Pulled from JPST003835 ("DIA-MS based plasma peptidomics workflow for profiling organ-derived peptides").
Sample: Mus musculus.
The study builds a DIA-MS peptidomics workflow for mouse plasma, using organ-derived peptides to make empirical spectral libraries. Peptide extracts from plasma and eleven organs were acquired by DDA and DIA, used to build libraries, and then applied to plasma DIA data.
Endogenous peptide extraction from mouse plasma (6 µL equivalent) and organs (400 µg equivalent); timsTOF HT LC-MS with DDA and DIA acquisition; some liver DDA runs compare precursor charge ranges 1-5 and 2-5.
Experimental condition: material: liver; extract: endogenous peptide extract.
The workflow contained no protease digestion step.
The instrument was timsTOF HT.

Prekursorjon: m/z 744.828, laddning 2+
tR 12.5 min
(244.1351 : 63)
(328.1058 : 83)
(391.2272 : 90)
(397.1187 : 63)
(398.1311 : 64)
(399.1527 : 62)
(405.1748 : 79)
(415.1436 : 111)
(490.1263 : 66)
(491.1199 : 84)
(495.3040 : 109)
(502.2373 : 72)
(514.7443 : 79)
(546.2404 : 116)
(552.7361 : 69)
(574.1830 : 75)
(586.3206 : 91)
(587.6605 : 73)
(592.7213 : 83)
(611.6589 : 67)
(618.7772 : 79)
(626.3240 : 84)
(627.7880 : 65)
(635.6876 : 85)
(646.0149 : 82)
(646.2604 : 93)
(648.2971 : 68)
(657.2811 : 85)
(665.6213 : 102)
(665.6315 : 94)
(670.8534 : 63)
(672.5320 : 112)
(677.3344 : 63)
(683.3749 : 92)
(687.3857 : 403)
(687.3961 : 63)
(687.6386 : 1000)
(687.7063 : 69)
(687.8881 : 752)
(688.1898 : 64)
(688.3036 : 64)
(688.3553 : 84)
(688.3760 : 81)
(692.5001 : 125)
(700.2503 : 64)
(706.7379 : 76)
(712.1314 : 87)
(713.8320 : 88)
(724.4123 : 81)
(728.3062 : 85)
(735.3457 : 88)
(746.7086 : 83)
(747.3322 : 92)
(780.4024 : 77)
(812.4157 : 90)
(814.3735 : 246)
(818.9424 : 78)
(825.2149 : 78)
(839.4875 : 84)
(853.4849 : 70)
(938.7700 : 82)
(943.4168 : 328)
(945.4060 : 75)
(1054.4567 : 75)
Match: ESSELEAPGSPDDR
Conf.: uncertain
Assigned peaks: y3+ = 405.1748, b4-H2O+ = 415.1436, b5+ = 546.2404, y12-H2O++ = 627.7880, b6-H2O+ = 657.2811, b7-H2O+ = 728.3062, y8+ = 814.3735, y9+ = 943.4168